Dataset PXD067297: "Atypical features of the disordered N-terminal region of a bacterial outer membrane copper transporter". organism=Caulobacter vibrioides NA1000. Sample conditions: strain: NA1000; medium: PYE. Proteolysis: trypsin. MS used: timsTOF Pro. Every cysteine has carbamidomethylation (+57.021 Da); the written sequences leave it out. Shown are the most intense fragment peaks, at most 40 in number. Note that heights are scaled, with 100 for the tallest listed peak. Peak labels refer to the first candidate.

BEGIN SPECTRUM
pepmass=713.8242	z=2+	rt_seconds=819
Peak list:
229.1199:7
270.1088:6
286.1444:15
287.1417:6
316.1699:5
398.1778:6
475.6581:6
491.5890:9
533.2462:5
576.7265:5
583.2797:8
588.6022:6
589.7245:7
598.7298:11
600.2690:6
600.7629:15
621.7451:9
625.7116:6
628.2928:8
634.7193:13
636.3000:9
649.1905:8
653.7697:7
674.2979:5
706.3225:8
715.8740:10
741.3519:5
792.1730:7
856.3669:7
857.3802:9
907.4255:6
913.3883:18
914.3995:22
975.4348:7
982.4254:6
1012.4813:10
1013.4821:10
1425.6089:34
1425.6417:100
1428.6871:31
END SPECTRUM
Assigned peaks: 913.3883 is y(9) | 286.1444 is b(3) | 1013.4821 is y(10) M+1 | 1012.4813 is y(10) | 583.2797 is y(5) | 628.2928 is b(7) | 229.1199 is b(2) | 856.3669 is y(8)
Top candidate: VEGQ[+0.9840]VGGSEGTSYR
Confidence: 0.95
Modifications: deamidation on Q4
Formula: C58H91N17O25